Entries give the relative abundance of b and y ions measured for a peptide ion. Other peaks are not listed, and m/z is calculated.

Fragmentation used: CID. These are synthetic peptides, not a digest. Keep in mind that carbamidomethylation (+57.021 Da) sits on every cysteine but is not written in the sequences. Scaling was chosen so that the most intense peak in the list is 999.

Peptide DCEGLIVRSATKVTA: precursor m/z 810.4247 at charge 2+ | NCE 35
276.065 26 b2
290.171 15 y3
339.195 4 y7++
405.107 21 b3
417.246 1 y8++
418.266 29 y4
462.129 41 b4
472.237 3 b8++
519.314 33 y5
523.322 5 y10++
551.271 8 b10++
575.213 113 b5
590.351 8 y6
601.795 17 b11++
608.375 118 y12++
665.843 75 b12++
672.896 30 y13++
677.383 27 y7
688.297 91 b6
715.377 999 b13++
752.911 401 y14++
765.901 281 b14++
787.365 68 b7
833.484 93 y8
932.552 134 y9
943.467 95 b8
1030.499 40 b9
1045.636 111 y10
1101.536 196 b10
1158.720 30 y11
1202.583 287 b11
1215.742 40 y12
1330.678 97 b12
1344.785 13 y13
1429.747 8 b13
1504.815 1 y14

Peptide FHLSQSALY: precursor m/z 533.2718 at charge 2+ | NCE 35
182.081 370 y1
243.129 9 b4++
285.135 27 b2
295.165 373 y2
307.158 2 b5++
366.202 23 y3
386.193 105 b7++
398.219 56 b3
442.735 580 b8++
453.234 70 y4
485.251 26 b4
581.293 17 y5
613.309 117 b5
668.325 37 y6
700.341 48 b6
771.378 609 b7
781.409 23 y7
884.462 999 b8
918.468 2 y8

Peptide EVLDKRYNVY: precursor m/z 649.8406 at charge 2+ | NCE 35
182.081 2 y1
229.118 158 b2
281.150 33 y2
293.166 20 b5++
342.202 24 b3
371.216 8 b6++
395.193 14 y3
421.730 500 y6++
452.748 28 b7++
457.229 97 b4
479.243 106 y7++
509.769 104 b8++
535.785 999 y8++
558.256 140 y4
559.304 449 b9++
585.319 339 y9++
585.324 339 b5
714.357 210 y5
741.425 68 b6
842.452 639 y6
904.489 45 b7
957.479 237 y7
1018.532 49 b8
1070.563 174 y8
1117.600 18 b9
1169.631 1 y9

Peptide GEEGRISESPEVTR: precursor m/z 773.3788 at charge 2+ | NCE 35
276.167 19 y2
316.114 8 b3
365.180 3 b7++
373.135 12 b4
375.235 155 y3
409.206 8 y7++
473.217 1 b9++
504.278 12 y4
509.264 2 y9++
521.744 11 b10++
529.237 100 b5
586.265 22 b11++
587.315 24 y10++
601.330 146 y5
615.826 557 y11++
635.799 10 b12++
642.321 29 b6
680.347 999 y12++
686.323 14 b13++
688.362 538 y6
729.353 40 b7
744.868 13 y13++
817.405 90 y7
858.395 360 b8
904.437 321 y8
945.427 103 b9
1017.521 290 y9
1042.480 10 b10
1171.523 273 b11
1173.622 13 y10
1230.644 1 y11
1270.591 79 b12
1359.686 1 y12
1371.639 54 b13

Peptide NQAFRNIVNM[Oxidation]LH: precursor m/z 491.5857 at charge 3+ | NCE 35
156.077 23 y1
243.109 182 b2
265.623 9 y4++
269.161 20 y2
309.161 9 b5++
314.146 52 b3
315.157 44 y5++
366.183 41 b6++
371.699 21 y6++
416.196 22 y3
422.725 229 b7++
428.721 12 y7++
461.214 20 b4
472.259 177 b8++
506.771 38 y8++
529.281 13 b9++
530.239 336 y4
580.306 391 y9++
602.798 37 b10++
615.824 999 y10++
629.308 273 y5
659.340 15 b11++
679.854 37 y11++
731.358 24 b6
742.392 5 y6
844.442 25 b7
856.435 5 y7
943.511 6 b8
1012.536 1 y8
1204.589 1 b10

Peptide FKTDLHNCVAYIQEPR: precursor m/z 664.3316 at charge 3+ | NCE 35
201.111 1 y3++
265.140 7 y4++
272.172 214 y2
276.171 100 b2
303.168 9 b5++
321.682 8 y5++
371.698 18 b6++
377.218 21 b3
401.214 73 y3
403.214 26 y6++
428.719 24 b7++
488.267 7 y8++
492.245 93 b4
508.735 114 b8++
529.273 384 y4
558.269 553 b9++
568.282 24 y9++
593.787 559 b10++
605.329 39 b5
625.303 48 y10++
642.357 328 y5
675.319 217 b11++
693.833 78 y11++
731.861 408 b12++
742.388 88 b6
750.375 340 y12++
795.890 139 b13++
805.420 442 y6
807.888 75 y13++
856.431 15 b7
858.412 999 y14++
860.412 466 b14++
876.457 537 y7
908.938 8 b15++
922.460 20 y15++
975.526 91 y8
1016.462 13 b8
1115.530 23 b9
1135.556 26 y9
1186.567 30 b10
1249.599 15 y10
1349.631 15 b11
1386.658 1 y11
1462.715 8 b12

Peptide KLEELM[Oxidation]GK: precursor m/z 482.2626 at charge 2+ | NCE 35
147.113 70 y1
204.134 50 y2
242.186 178 b2
297.152 10 y5++
307.181 5 b5++
351.170 85 y3
371.229 76 b3
409.210 97 b7++
418.215 98 y7++
464.254 999 y4
500.271 91 b4
593.296 189 y5
613.356 52 b5
722.339 607 y6
760.391 49 b6
817.412 287 b7
835.423 742 y7

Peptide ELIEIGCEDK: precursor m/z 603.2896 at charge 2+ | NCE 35
243.134 747 b2
262.140 48 y2
356.218 83 b3
361.163 38 y6++
391.182 53 y3
482.226 349 y8++
485.261 27 b4
551.213 93 y4
598.345 7 b5
608.234 9 y5
655.366 18 b6
721.319 10 y6
815.397 84 b7
850.361 80 y7
944.439 213 b8
963.445 999 y8
1059.466 158 b9
1076.529 98 y9

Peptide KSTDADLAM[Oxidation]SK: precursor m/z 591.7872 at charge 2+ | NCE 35
216.134 62 b2
234.145 60 y2
252.127 5 b5++
283.154 6 y5++
309.640 13 b6++
317.182 31 b3
366.182 1 b7++
376.186 5 y7++
381.180 69 y3
432.209 241 b4
452.217 123 y4
475.218 33 b9++
484.224 21 y9++
503.246 40 b5
518.734 57 b10++
527.740 84 y10++
565.301 559 y5
618.273 330 b6
680.328 160 y6
731.357 47 b7
751.365 439 y7
802.394 101 b8
866.392 160 y8
949.430 157 b9
967.440 322 y9
1036.462 199 b10
1054.472 999 y10

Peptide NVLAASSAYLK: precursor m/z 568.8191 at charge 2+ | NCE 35
214.119 213 b2
260.197 32 y2
291.168 1 y5++
327.203 279 b3
334.684 1 y6++
370.203 14 y7++
398.240 173 b4
423.260 72 y3
469.277 114 b5
494.297 61 y4
511.798 15 y10++
556.309 60 b6
581.329 104 y5
643.341 17 b7
668.361 234 y6
714.378 34 b8
739.398 391 y7
810.436 614 y8
877.441 52 b9
923.520 999 y9
990.525 72 b10
1022.588 1 y10

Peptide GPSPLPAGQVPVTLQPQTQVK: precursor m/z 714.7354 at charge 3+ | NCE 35
238.147 2 y4++
242.114 94 b3
246.181 18 y2
302.177 2 y5++
339.166 13 b4
350.703 112 y6++
374.240 19 y3
414.732 14 y7++
452.250 779 b5
471.274 23 y8++
475.287 13 y4
521.798 38 y9++
549.303 31 b6
571.332 7 y10++
603.346 44 y5
619.859 143 y11++
620.340 229 b7
669.393 92 y12++
677.362 71 b8
700.399 974 y6
733.422 22 y13++
797.452 12 y15++
805.420 219 b9
828.457 212 y7
845.978 192 y16++
902.520 23 y17++
904.489 999 b10
941.541 80 y8
994.562 74 y19++
1001.541 18 b11
1042.589 53 y9
1100.610 452 b12
1141.658 6 y10
1201.658 261 b13
1238.710 35 y11
1314.742 91 b14
1337.779 1 y12
1442.800 202 b15

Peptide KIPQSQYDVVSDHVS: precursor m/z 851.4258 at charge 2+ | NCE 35
242.186 2 b2
339.239 1 b3
342.177 23 y3
423.229 3 b7++
429.204 1 y8++
457.204 15 y4
467.298 6 b4
530.277 3 b9++
544.236 76 y5
554.330 5 b5
618.281 1 y11++
643.305 49 y6
680.841 4 b12++
682.310 14 y12++
682.388 14 b6
730.836 999 y13++
742.373 80 y7
749.370 239 b13++
787.378 135 y14++
798.904 593 b14++
845.452 1 b7
857.400 17 y8
960.479 67 b8
1020.463 46 y9
1059.547 39 b9
1148.522 17 y10
1158.615 82 b10
1235.554 94 y11
1245.647 21 b11
1360.674 69 b12
1363.612 5 y12
1460.665 133 y13
1497.733 6 b13
1573.749 5 y14